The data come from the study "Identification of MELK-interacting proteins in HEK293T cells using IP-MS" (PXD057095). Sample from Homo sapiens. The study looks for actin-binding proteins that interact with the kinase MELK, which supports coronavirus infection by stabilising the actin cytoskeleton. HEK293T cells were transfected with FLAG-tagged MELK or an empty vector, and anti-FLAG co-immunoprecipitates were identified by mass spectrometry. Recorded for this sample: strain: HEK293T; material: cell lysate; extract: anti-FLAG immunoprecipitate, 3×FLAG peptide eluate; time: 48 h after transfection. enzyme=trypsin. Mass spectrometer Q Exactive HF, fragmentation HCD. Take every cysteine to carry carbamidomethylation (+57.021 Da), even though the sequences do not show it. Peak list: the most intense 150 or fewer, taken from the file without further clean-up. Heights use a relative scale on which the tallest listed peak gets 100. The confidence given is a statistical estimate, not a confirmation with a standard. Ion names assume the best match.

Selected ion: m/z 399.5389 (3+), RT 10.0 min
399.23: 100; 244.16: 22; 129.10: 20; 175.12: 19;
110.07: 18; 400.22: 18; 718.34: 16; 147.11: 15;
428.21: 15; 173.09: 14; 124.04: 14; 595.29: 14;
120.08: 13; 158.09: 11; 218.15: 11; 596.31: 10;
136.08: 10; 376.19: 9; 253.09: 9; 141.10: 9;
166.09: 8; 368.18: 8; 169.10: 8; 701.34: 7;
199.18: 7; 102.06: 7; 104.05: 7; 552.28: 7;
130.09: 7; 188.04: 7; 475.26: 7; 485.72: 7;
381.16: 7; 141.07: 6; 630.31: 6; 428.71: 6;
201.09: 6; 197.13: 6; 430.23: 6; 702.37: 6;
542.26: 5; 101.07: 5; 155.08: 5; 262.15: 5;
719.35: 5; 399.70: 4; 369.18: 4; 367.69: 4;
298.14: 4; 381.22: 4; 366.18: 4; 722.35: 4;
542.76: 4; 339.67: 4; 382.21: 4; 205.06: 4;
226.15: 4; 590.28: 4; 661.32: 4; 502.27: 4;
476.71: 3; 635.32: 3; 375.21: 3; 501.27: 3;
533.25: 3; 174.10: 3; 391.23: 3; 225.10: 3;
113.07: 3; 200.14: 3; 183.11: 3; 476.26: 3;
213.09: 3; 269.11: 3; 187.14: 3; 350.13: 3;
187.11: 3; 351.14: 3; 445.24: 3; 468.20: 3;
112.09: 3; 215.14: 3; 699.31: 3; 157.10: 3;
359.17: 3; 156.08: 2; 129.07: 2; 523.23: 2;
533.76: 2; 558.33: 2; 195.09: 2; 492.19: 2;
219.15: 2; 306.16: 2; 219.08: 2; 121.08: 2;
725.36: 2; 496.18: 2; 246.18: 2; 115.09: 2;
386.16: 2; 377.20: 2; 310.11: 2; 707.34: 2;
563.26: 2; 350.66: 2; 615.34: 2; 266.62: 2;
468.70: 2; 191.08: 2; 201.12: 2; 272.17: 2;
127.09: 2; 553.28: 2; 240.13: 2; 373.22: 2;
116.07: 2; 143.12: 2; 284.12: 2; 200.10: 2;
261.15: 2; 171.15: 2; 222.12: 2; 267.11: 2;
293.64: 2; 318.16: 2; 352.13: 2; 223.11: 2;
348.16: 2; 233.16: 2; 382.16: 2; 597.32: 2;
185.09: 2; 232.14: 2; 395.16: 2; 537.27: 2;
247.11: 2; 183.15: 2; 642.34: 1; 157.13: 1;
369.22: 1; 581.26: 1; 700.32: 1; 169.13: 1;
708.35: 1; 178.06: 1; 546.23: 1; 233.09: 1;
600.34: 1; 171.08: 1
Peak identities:
110.07,H immonium
112.09,R-17 immonium
158.09,y1-17
175.12,y1
199.18,a2
240.13,b4(2+)
262.15,y2
359.17,y3-17
366.18,LDH internal
376.19,y3
377.20,y3 isotope
428.21,y8(2+)
428.71,y8(2+) isotope
475.26,y4
476.26,y4 isotope
476.71,y9-18(2+)
485.72,y9(2+)
533.25,y10-18(2+)
533.76,y10-18(2+) isotope
542.26,y10(2+)
542.76,y10(2+) isotope
590.28,y5
661.32,y6
718.34,y7
719.35,y7 isotope
722.35,b7
Proposed sequence: LLDHGADVNSR, probability 0.99
Mods: none | Intensity explained: 22% | Backbone bonds with an ion: 10 of 10 | Protein match: Ankycorbin (RAI14, Q9P0K7) | Position in protein: 171-181 | Species: Homo sapiens | Specificity: one end was not made by the enzyme | Residues the ladder does not order: none